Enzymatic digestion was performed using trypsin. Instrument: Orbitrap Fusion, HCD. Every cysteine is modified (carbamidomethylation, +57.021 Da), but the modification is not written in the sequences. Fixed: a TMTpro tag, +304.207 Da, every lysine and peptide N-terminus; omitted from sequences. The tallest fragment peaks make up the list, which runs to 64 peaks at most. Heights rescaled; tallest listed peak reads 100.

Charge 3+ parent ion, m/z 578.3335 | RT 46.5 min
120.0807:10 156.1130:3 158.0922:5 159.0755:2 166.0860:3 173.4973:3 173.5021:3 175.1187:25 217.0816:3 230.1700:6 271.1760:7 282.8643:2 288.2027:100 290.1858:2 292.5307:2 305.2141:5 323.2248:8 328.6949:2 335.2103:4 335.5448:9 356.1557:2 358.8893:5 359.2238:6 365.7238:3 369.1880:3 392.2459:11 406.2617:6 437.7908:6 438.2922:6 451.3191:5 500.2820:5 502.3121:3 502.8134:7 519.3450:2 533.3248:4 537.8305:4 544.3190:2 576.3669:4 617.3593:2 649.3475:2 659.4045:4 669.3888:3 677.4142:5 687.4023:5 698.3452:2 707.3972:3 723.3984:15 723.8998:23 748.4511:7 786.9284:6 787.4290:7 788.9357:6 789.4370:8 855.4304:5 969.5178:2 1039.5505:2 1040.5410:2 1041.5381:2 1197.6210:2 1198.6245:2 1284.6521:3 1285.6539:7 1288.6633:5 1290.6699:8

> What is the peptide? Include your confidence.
{"TLGTAISERPDLR": "99%"}

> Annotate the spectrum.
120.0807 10 ?
156.1130 3 ?
158.0922 5 y(1)-NH3
159.0755 2 internal-GT
166.0860 3 ?
173.4973 3 ?
173.5021 3 ?
175.1187 25 y(1)
217.0816 3 internal-SE
230.1700 6 ?
271.1760 7 y(2)-NH3
282.8643 2 ?
288.2027 100 y(2)
290.1858 2 ?
292.5307 2 ?
305.2141 5 whole tag
323.2248 8 ?
328.6949 2 y(5)++
335.2103 4 ?
335.5448 9 ?
356.1557 2 ?
358.8893 5 ?
359.2238 6 ?
365.7238 3 ?
369.1880 3 internal-RPD
392.2459 11 ?
406.2617 6 b(1)
437.7908 6 ?
438.2922 6 ?
451.3191 5 ?
500.2820 5 y(4)
502.3121 3 ?
502.8134 7 ?
519.3450 2 b(2)
533.3248 4 ?
537.8305 4 ?
544.3190 2 ?
576.3669 4 b(3)
617.3593 2 b(9)++
649.3475 2 ?
659.4045 4 b(4)-H2O
669.3888 3 ?
677.4142 5 b(4)
687.4023 5 ?
698.3452 2 ?
707.3972 3 ?
723.3984 15 b(11)++
723.8998 23 b(11)++ 13C
748.4511 7 b(5)
786.9284 6 ?
787.4290 7 ?
788.9357 6 ?
789.4370 8 ?
855.4304 5 y(7)-NH3
969.5178 2 ?
1039.5505 2 y(9)-NH3
1040.5410 2 ?
1041.5381 2 ?
1197.6210 2 y(11)-NH3
1198.6245 2 y(11)-NH3 13C
1284.6521 3 ?
1285.6539 7 ?
1288.6633 5 ?
1290.6699 8 ?